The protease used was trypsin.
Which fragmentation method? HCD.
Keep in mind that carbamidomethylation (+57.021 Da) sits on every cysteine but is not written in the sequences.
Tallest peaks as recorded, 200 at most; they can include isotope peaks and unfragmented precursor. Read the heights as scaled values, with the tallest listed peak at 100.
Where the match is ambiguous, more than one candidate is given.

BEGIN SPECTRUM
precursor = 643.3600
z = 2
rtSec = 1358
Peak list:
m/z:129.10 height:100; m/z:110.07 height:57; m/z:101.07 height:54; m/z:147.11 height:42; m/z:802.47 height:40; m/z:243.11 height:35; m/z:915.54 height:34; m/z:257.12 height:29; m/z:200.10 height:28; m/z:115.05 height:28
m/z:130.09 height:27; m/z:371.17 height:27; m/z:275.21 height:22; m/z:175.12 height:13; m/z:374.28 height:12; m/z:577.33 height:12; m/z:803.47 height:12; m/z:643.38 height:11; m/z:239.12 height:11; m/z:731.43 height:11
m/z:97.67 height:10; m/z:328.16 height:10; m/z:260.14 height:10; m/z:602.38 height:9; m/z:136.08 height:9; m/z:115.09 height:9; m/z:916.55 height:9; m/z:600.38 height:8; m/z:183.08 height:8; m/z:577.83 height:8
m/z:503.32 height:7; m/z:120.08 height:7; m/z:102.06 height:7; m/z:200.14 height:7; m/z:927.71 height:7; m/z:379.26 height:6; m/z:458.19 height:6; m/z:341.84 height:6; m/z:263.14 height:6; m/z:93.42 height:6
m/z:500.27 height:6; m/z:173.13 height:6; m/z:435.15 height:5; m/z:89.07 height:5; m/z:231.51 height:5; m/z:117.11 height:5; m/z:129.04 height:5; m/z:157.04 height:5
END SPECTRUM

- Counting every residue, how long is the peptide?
  11 residues.

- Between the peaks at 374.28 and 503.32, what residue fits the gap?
  Gap 129.04: glutamate (E), residue mass 129.04.

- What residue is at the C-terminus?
  Lysine, written K.

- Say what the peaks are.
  {"147.11": "y(1) +K", "275.21": "y(2) +K", "374.28": "y(3) +V", "503.32": "y(4) +E", "602.38": "y(5) +V", "731.43": "y(6) +E", "802.47": "y(7) +A", "915.54": "y(8) +L", "115.05": "b(1) +(carb)-A", "243.11": "b(2) +Q", "371.17": "b(3) +Q", "129.10": "y(1)-H2O", "130.09": "y(1)-NH3", "577.33": "y(10)-H2O++", "257.12": "internal QQ", "101.07": "Imm-Q", "102.06": "Imm-E", "577.83": "y(10)-H2O++ M+1", "803.47": "y(7) M+1", "916.55": "y(8) M+1"}

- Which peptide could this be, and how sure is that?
  1. (carb)-AQQLAEVEVKK - 0.99

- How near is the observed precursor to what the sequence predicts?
  Compared with the calculated m/z (643.3592), the error amounts to +1.3 ppm.

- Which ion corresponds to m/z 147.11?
  At m/z 147.11: y(1), corresponding to the last residue (K), charge 1+.